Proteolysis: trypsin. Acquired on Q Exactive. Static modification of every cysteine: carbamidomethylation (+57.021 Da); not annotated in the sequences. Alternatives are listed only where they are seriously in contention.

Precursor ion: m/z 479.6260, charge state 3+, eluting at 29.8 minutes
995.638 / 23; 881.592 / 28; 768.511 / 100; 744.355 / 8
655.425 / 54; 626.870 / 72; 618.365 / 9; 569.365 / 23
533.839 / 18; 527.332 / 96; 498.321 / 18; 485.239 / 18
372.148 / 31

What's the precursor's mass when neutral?
1435.856 Da, i.e. (m/z − 1.00728) × 3.

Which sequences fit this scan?
AIDAANILKPALAR (prob. 0.99)

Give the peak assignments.
768.51 = y7, 527.33 = y5, 626.87 = y12++, 655.43 = y6, 881.59 = y8, 569.37 = y11++, 995.64 = y9, 533.84 = y10++, 498.32 = y9++, 618.37 = y12-NH3++

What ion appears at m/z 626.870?
That's y12++ at m/z 626.870, in other words the last 12 residues (DAANILKPALAR), charge 2+.

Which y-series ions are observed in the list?
y5, y6, y7, y8, y9, y10, y11 and y12.

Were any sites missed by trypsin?
No.